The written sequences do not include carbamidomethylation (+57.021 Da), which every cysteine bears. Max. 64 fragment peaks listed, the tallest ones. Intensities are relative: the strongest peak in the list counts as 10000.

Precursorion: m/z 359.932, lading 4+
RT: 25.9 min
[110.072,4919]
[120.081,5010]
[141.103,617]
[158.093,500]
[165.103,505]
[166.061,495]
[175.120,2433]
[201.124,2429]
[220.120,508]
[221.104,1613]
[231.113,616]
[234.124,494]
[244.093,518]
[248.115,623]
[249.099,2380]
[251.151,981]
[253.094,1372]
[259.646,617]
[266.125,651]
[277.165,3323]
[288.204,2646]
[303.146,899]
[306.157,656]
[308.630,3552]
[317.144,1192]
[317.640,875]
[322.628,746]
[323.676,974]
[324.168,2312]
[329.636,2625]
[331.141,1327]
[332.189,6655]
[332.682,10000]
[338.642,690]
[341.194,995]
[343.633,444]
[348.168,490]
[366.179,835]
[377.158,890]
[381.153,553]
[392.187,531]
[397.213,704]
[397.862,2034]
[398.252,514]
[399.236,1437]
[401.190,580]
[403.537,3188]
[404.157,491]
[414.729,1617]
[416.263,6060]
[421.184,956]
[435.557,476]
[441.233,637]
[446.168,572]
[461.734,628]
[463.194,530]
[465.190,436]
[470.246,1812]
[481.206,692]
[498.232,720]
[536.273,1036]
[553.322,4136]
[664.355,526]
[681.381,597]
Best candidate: DLHDQFQHQLR
How sure: 0.99
Also possible: none
Molecular formula: C62H93N21O19
Calculated monoisotopic mass: 1435.6957 Da
Bonds covered: 10 of 10
Neutral mass: 1435.699 Da
Order taken from the database: none
Ions assigned: 110.072 [imm. H], 120.081 [imm. F], 158.093 [y1-NH3], 175.120 [y1], 201.124 [a2], 244.093 [internal DQ], 251.151 [internal LH], 253.094 [internal HD], 266.125 [internal QH], 277.165 [y4(2+)], 288.204 [y2], 332.682 [y5-NH3(2+)], 341.194 [y5(2+)], 348.168 [b3-H2O], 366.179 [b3], 381.153 [internal HDQ], 398.252 [y3-H2O], 399.236 [y3-NH3], 403.537 [y9(3+)], 414.729 [y6(2+)], 416.263 [y3], 441.233 [y10(3+)], 463.194 [b4-H2O], 470.246 [y7-NH3(2+)], 481.206 [b4], 536.273 [y8(2+)], 553.322 [y4], 664.355 [y5-NH3], 681.381 [y5]

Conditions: The sample was prepared from Homo sapiens. The sample was digested using trypsin. The fragments were produced by HCD.